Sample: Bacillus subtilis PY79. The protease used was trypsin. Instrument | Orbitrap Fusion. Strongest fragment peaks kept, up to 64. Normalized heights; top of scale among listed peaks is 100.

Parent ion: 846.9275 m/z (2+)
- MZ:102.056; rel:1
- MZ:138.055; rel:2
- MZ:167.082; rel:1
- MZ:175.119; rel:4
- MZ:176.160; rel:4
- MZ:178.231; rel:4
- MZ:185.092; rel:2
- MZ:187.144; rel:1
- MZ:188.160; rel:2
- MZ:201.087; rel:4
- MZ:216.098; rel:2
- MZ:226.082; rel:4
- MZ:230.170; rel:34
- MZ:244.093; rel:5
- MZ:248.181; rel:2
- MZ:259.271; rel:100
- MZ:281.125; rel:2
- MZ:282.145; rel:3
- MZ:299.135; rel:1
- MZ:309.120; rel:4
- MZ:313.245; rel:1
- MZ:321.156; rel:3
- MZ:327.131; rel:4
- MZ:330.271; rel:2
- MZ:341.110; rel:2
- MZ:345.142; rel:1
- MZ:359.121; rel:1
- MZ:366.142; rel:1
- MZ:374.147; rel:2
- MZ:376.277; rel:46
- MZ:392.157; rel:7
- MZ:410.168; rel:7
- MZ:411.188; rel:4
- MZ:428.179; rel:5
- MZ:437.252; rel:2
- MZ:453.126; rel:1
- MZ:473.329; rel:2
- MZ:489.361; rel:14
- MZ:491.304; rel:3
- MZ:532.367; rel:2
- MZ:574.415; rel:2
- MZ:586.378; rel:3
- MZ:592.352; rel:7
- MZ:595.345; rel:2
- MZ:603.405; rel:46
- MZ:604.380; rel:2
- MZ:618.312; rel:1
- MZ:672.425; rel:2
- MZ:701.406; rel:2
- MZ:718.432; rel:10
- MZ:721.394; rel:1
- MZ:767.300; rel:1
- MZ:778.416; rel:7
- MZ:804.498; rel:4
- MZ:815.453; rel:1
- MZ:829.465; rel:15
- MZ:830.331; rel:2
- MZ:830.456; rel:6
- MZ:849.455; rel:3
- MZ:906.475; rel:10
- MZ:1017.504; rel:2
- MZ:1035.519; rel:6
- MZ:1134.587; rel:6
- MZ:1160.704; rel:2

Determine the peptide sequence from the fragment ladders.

Taking the precursor at m/z 846.9275 with its charge of 2+, we get a neutral mass of 1691.840 Da.

With water plus a proton (19.018) as the starting point, the y ladder from the C-terminus reads:
y1 376.277: +357.259 = K(+229.16)
y2 491.304: +115.027 = D
y3 592.352: +101.048 = T
y4 721.394: +129.042 = E
y5 778.416: +57.022 = G
y6 849.455: +71.039 = A
y7 906.475: +57.020 = G
y8 1035.519: +129.044 = E
y9 1134.587: +99.068 = V
Last y -> MH+ (whole peptide): 558.26 = a stretch that the mass alone does not identify

The b-ion series, read from the N-terminus, with a start of 1.007 (one proton):
b2 244.093: +243.086 = a gap consistent with D + Q, or E + N, or G + W
b3 345.142: +101.049 = T

Across the two ladders, b 345.142 to the complement of y 1134.587: 214.13 = a gap consistent with L/I + T

Combined: [243.086 Da]T[214.13 Da]VEGAGETDK(+229.16). These steps give only the mass of each gap.

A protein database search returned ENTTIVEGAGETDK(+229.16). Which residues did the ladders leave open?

The gap of 243.086 is EN, calculated 243.086.
The gap of 214.13 is TI, calculated 214.132.
Peptide mass: 1691.842 Da (calculated).

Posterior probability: 99%
Marked peaks: a1 at 102.056, a2 at 216.098, b2-H2O at 226.082, intact tag at 230.170, b2 at 244.093, b3-H2O at 327.131, b3 at 345.142, y1 at 376.277, b4-H2O at 428.179, y2 at 491.304, y3 at 592.352, y4 at 721.394, y5 at 778.416, y6 at 849.455, y7 at 906.475, y8-H2O at 1017.504, y8 at 1035.519, y9 at 1134.587